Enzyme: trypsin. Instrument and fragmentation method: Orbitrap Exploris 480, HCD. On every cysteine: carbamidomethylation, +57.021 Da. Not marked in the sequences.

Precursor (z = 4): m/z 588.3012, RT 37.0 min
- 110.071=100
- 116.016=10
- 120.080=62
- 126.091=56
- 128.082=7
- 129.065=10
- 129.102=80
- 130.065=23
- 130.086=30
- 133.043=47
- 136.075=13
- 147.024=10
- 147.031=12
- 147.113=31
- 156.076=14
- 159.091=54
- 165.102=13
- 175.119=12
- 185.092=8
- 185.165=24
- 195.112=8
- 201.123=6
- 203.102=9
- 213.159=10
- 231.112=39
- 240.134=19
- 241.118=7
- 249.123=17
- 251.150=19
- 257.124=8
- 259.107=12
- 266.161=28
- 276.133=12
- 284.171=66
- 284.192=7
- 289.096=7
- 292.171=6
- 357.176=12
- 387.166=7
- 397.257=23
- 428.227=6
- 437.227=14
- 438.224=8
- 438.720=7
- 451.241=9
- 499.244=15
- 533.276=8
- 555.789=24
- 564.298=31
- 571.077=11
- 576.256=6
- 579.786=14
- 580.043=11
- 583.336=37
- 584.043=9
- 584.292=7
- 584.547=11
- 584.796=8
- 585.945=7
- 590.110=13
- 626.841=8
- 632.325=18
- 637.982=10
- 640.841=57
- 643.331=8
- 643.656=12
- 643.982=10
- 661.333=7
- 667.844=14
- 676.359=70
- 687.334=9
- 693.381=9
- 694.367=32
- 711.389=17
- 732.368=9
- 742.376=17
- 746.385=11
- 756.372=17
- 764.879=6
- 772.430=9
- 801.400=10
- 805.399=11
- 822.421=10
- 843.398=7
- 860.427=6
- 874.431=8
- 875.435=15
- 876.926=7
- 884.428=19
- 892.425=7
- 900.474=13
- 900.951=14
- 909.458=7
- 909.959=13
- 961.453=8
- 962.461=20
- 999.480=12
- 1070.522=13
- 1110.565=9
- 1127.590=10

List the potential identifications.
  KEFQQAQHLK(ac)ACQQWLHK, 0.90

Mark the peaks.
110.07 immonium H
120.08 immonium F
126.09 immonium K(ac)-NH3
129.10 y1-H2O
130.09 y1-NH3
133.04 immonium C(cam)
147.11 y1
159.09 immonium W
240.13 b2-H2O
241.12 b2-NH3
251.15 internal HL
257.12 internal QQ
266.16 y2-H2O
276.13 internal FQ
284.17 y2
289.10 internal CQ
292.17 y4++
397.26 y3
428.23 internal QWL
437.23 internal WLH
451.24 b11+++
499.24 b8++
533.28 b4
555.79 b9++
583.34 y4
584.04 p-NH3++++
584.29 p-NH3++++ iso1
584.55 p-NH3++++ iso2
584.80 p-NH3++++ iso3
632.33 b10-NH3++
640.84 b10++
661.33 b5
667.84 b11-NH3++
676.36 b11++
694.37 y5-NH3
711.39 y5
732.37 b6
756.37 b12++
801.40 y12-NH3++
822.42 y6-NH3
843.40 b7-NH3
860.43 b7
875.44 b14-H2O++
884.43 b14++
900.95 y14-NH3++
909.46 y14++
909.96 y14++ iso1
999.48 y7
1070.52 y8
1110.57 b9

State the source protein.
Napin-1 (P01091, Brassica napus), residues 5 to 22; the same sequence is also encoded elsewhere (other genes: 9).

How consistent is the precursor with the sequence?
Since the calculated m/z is 588.3023, the error works out to -1.9 ppm.

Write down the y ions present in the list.
y1, y2, y3, y4, y5, y7, y8 and y14.

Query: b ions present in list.
b4, b5, b6, b7, b8, b9, b10, b11, b12 and b14.